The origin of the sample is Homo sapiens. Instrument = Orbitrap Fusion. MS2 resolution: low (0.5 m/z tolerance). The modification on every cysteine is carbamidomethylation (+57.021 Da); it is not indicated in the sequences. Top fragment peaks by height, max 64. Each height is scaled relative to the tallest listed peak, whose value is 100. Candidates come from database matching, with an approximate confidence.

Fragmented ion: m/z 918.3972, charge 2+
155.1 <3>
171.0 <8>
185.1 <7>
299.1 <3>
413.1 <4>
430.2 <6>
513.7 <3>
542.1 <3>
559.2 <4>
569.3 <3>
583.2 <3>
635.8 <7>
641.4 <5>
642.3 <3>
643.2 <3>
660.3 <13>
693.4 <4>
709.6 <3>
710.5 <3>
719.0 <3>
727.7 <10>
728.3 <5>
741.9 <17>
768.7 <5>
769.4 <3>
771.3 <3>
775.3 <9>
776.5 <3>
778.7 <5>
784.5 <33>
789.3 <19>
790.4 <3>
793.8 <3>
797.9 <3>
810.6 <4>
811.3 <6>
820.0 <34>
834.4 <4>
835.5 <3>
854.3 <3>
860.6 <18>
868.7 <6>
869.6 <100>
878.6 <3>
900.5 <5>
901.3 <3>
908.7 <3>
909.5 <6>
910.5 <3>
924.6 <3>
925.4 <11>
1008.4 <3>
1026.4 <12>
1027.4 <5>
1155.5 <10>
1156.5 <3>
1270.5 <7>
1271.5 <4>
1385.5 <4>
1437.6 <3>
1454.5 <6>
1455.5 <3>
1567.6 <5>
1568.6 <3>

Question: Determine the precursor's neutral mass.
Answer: M = (m/z − 1.00728) × 2 = 1834.780 Da.

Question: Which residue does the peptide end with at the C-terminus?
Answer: It is arginine (R).

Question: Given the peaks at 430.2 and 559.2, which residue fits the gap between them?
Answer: Observed difference: 129.0. Matching residue: glutamate (E). Residue mass: 129.0.

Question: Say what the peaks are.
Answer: 185.1 -> y1 +R(+10) | 430.2 -> y3 +NM | 559.2 -> y4 +E | 660.3 -> y5 +T | 789.3 -> y6 +E | 925.4 -> y7 +K(+8) | 1026.4 -> y8 +T | 513.7 -> y8++ | 1155.5 -> y9 +E | 1270.5 -> y10 +D | 635.8 -> y10++ | 1385.5 -> y11 +D | 693.4 -> y11++ | 171.0 -> b2 +VA | 299.1 -> y2-NH3 | 413.1 -> y3-NH3 | 542.1 -> y4-NH3 | 771.3 -> y6-H2O | 1008.4 -> y8-H2O | 1454.5 -> y12-H3PO4 | 727.7 -> y12-H3PO4++ | 1567.6 -> y13-H3PO4 | 784.5 -> y13-H3PO4++ | 820.0 -> y14-H3PO4++ | 583.2 -> b6-H3PO4 | 869.6 -> precursor-H3PO4++ | 909.5 -> precursor-H2O++ | 790.4 -> y6 13C | 1027.4 -> y8 13C | 1156.5 -> y9 13C | 1271.5 -> y10 13C | 1455.5 -> y12-H3PO4 13C | 1568.6 -> y13-H3PO4 13C

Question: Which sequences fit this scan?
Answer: VALS(ph)DDETK(+8)ETENMR(+10) (very strong, 99%)

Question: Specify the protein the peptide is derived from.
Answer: DNA polymerase delta subunit 3 (POLD3, Q15054), residues 304 to 318.

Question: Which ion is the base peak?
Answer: m/z 869.6 = precursor-H3PO4++; the whole peptide after loss of phosphoric acid.

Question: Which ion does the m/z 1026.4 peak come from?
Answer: Identity of m/z 1026.4: y8 - the last 8 residues (TKETENMR), charge 1+.